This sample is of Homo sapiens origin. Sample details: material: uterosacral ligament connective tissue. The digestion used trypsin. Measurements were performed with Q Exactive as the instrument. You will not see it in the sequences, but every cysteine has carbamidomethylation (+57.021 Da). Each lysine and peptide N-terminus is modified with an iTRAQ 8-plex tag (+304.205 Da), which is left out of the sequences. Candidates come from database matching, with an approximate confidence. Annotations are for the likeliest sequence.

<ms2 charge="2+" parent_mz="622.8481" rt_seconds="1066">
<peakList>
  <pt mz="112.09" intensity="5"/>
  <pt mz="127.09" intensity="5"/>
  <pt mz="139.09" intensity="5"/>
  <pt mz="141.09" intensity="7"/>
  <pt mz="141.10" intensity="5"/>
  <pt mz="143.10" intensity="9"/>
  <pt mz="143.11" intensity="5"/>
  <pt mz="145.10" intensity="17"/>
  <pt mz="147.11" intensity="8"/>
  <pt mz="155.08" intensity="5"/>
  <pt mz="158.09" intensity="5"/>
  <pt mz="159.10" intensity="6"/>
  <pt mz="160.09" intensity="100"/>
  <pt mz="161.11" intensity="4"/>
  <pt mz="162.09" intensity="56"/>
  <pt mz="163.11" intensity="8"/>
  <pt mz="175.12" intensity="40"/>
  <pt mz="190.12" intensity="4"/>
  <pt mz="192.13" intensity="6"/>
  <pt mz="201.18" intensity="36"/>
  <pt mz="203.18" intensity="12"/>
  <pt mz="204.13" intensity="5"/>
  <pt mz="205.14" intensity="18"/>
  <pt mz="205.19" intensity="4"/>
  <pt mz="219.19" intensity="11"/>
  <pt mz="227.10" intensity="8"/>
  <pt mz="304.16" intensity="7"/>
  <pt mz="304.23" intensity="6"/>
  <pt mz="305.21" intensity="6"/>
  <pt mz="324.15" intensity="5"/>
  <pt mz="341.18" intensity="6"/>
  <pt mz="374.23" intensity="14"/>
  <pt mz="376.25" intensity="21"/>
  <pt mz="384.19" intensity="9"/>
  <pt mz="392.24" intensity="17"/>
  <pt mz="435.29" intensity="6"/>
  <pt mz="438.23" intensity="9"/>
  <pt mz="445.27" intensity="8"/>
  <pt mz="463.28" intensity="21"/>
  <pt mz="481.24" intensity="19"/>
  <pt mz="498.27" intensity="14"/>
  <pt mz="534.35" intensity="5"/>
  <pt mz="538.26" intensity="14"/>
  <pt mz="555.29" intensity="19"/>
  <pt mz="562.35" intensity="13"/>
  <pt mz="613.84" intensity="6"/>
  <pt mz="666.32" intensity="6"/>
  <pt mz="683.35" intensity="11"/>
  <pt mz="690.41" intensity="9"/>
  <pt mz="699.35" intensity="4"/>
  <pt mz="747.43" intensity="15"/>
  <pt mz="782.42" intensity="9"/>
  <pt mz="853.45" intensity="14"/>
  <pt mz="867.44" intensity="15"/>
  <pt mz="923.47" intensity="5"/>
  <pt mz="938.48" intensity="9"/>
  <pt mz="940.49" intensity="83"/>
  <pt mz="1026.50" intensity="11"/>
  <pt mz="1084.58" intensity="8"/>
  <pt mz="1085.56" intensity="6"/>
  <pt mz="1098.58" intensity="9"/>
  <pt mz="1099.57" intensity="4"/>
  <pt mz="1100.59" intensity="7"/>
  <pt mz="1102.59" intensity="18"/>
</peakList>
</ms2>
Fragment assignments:
175.12 → y1 +R
304.16 → y2 +E
498.27 → y4 +PP
555.29 → y5 +G
683.35 → y6 +Q
782.42 → y7 +V
853.45 → y8 +A
392.24 → b1 +S
463.28 → b2 +A
562.35 → b3 +V
690.41 → b4 +Q
747.43 → b5 +G
158.09 → y1-NH3
384.19 → y3-NH3
481.24 → y4-NH3
538.26 → y5-NH3
666.32 → y6-NH3
445.27 → b2-H2O
435.29 → a2
534.35 → a3
613.84 → precursor-H2O++
324.15 → int PPE
112.09 → Imm-R-NH3
Match: SAVQGPPER
Posterior probability: 99%
Alternatives: n/a
Elemental formula: C46[13C]7H89N16[15N]O17 | Mass error: -0.9 ppm | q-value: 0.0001 | Residues whose order the peaks leave open: none